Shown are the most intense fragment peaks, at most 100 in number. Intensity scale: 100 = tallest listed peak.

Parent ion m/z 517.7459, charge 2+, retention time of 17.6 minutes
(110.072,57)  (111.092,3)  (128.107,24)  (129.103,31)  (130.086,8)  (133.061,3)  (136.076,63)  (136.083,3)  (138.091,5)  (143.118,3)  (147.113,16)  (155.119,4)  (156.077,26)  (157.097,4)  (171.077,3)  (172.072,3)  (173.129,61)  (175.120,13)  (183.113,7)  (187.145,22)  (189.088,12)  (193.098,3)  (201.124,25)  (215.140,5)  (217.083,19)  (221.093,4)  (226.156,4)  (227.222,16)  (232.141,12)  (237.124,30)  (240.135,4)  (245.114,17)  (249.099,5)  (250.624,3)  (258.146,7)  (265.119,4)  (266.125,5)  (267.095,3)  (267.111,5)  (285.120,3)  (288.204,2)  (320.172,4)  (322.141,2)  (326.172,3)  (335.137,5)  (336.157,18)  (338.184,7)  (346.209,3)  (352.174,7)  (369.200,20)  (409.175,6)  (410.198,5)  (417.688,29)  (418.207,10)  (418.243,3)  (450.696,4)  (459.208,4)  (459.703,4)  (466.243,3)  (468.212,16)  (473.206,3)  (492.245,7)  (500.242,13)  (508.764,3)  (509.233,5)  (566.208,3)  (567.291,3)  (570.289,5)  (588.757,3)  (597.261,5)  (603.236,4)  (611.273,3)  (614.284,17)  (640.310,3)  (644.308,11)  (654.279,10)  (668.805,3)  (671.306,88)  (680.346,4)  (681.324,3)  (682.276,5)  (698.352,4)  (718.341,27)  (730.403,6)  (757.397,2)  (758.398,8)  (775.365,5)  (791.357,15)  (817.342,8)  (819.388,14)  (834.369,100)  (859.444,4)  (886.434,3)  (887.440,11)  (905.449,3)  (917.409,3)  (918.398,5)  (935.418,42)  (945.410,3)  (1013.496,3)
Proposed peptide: VTYGNMHGR
Assignment confidence: 99%
Calculated mass: 1033.4763 Da; Matched intensity: 59%; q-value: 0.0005; Species: Danio rerio; Residues whose order the peaks leave open: none
Ion assignments: 110.072 [Imm-H], 136.076 [Imm-Y], 172.072 [int. GN], 173.129 [a2], 175.120 [y1], 183.113 [b2-H2O], 193.098 [int. YG-CO], 201.124 [b2], 221.093 [int. YG], 232.141 [y2], 237.124 [int. TY-CO], 250.624 [y4 2+], 265.119 [int. TY], 322.141 [int. TYG], 335.137 [int. YGN], 336.157 [y6 2+], 352.174 [y3-NH3], 369.200 [y3], 409.175 [y7-NH3 2+], 417.688 [y7 2+], 459.208 [y8-H2O 2+], 459.703 [y8-NH3 2+], 468.212 [y8 2+], 500.242 [y4], 509.233 [precursor-NH3 2+], 597.261 [y5-NH3], 614.284 [y5], 654.279 [y6-NH3], 671.306 [y6], 817.342 [y7-NH3], 834.369 [y7], 917.409 [y8-H2O], 918.398 [y8-NH3], 935.418 [y8]

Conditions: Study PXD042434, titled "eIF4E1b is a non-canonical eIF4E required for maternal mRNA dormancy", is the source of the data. The sample was taken from Danio rerio. The study asks how the germline-specific cap-binding protein eIF4E1b stores and represses maternal mRNAs in zebrafish. Interaction partners were identified by anti-GFP immunoprecipitation with mass spectrometry from oocytes and embryos expressing GFP-tagged eIF4E1b or eIF4E1c, with wild-type lysates as bead controls. TMT proteomics of embryo stages and proteomics of mutant gonads were also performed. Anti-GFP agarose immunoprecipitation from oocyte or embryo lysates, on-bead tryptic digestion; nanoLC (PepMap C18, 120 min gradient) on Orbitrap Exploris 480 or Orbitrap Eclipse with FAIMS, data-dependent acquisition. Protease used: trypsin. Dissociation method: HCD.